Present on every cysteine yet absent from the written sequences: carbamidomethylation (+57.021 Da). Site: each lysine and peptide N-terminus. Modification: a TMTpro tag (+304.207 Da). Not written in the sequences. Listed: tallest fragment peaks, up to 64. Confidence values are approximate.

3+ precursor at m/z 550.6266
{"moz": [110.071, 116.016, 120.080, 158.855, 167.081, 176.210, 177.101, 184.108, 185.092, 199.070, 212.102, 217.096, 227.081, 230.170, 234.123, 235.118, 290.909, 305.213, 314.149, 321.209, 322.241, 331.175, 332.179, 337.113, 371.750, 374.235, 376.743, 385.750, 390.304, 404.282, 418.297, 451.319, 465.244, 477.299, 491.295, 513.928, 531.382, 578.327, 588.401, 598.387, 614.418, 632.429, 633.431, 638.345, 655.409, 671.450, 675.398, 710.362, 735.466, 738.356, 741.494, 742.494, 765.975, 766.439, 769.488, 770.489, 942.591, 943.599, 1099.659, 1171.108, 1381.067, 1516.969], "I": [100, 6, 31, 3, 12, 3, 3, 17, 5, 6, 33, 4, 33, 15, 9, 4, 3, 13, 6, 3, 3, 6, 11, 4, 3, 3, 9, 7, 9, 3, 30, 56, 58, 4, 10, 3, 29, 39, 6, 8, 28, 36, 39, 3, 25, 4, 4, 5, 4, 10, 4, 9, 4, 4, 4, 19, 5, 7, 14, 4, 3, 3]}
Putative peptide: CICEQGFK [confident]
Mods: only the fixed ones | Elemental formula: C59[13C]14H118N14[15N]4O20S2 | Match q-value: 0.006 | Organism: Rattus norvegicus | Neutral mass: 1648.858 Da | Order taken from the database: E4-Q5
Peaks accounted for: 120.080 Imm-F, 305.213 tag ion, 451.319 y1, 465.244 b1, 578.327 b2, 598.387 y2, 655.409 y3, 710.362 a3, 738.356 b3, 766.439 y4-17

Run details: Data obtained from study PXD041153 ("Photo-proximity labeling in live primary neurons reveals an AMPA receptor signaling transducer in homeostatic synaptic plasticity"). Biological source: Rattus norvegicus. Conditions of this sample: material: primary neurons. Proteolysis: trypsin. Data acquired on Orbitrap Exploris 480. Multiply charged fragments may be listed at their singly charged m/z, since the data were charge-deconvoluted.